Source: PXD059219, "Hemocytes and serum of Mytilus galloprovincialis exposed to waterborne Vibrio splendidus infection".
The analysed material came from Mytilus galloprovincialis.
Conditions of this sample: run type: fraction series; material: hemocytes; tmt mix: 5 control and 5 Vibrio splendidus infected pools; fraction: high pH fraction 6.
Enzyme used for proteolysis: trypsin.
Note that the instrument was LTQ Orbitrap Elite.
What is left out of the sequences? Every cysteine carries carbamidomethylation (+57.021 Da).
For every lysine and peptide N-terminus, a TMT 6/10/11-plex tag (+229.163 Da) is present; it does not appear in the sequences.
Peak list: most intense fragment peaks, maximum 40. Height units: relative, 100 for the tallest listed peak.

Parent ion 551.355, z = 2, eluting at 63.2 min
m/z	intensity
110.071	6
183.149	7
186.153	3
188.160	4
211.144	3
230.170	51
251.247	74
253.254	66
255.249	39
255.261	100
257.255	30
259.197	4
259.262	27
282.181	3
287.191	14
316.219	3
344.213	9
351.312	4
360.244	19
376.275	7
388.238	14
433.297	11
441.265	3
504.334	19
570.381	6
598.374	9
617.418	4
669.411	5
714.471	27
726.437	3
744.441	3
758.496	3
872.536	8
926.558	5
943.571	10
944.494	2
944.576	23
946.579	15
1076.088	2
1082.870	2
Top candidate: GTPIAGK - secure, 99%
PTMs: only the fixed ones
Chemical formula: C44[13C]8H90N10[15N]2O13
Share of listed intensity explained: 30%
Bonds covered: 6 of 6
Organism: Mytilus galloprovincialis
Annotated peaks: 230.170 (cleaved tag), 259.197 (a1), 282.181 (internal-PIA), 287.191 (b1), 360.244 (a2), 376.275 (y1), 388.238 (b2), 433.297 (y2), 504.334 (y3), 570.381 (a4), 598.374 (b4), 617.418 (y4), 669.411 (b5), 714.471 (y5), 726.437 (b6)